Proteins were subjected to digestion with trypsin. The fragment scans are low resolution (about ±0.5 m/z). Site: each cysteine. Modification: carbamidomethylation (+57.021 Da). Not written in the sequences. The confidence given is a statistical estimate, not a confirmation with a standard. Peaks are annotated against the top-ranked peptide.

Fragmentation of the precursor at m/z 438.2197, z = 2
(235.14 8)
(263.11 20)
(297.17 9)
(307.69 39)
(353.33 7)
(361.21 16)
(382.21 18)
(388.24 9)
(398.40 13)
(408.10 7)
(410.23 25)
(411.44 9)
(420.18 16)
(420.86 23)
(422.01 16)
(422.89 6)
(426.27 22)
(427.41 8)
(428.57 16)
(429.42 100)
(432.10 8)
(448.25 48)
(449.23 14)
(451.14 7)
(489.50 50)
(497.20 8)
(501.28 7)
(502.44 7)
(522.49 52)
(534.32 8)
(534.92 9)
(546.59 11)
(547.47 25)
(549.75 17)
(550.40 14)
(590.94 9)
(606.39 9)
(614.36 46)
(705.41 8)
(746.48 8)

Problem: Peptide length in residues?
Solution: Number of residues: 7.

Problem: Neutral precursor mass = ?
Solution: It is 874.425 Da, since (m/z − 1.00728) × 2 gives that value.

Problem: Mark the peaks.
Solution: b3-H2O 297.17 | y2 361.21 | b4-H2O 410.23 | prec-H2O 2+ 429.42 | y3 448.25 | y3 M+1 449.23 | b5-H2O 497.20 | y6 746.48

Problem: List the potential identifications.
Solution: EANLSWR - fairly confident

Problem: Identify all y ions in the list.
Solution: y2, y3 and y6.